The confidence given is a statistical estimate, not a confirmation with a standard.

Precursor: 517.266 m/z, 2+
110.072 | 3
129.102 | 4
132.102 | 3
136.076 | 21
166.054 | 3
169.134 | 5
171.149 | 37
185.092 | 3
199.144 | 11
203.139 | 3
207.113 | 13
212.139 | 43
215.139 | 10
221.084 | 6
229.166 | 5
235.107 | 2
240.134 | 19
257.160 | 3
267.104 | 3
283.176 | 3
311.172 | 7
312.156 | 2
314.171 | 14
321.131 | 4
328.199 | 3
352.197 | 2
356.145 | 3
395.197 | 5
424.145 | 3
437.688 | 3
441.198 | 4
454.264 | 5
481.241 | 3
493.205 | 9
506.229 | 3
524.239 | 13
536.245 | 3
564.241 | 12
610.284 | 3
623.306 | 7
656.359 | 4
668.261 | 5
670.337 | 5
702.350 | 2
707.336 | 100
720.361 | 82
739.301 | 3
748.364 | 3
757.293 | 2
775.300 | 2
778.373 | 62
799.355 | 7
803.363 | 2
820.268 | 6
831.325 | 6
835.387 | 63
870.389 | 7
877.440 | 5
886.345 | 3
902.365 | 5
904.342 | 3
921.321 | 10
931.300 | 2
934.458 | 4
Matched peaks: y1 at 166.054, y2 at 267.104, y3 at 395.197, y4 at 524.239, y5 at 623.306, y5^2 at 312.156, y6 at 720.361, y7 at 835.387, y8 at 934.458, b2 at 199.144, b3 at 314.171, y4-H2O at 506.229, y6-CH4SO at 656.359, y6-H2O at 702.350, a2 at 171.149, DPVE internal at 441.198, PVEK internal at 454.264
ID: VVDPVEKTM[+15.9949]
Confidence: 99%
Mods: oxidation on M9; Calculated monoisotopic mass: 1032.5161 Da; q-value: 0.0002; Protein match: PRELI domain containing protein 3B (PRELID3B, Q9Y3B1); Protein positions: 83-91; Organism: Homo sapiens; Neutral mass: 1032.517 Da; Residues the ladder does not order: none

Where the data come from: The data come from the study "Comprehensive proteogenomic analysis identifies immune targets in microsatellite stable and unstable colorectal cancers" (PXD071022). This one is from Homo sapiens. These are peptides measured without any protease digest. Acquisition was done on Orbitrap Ascend.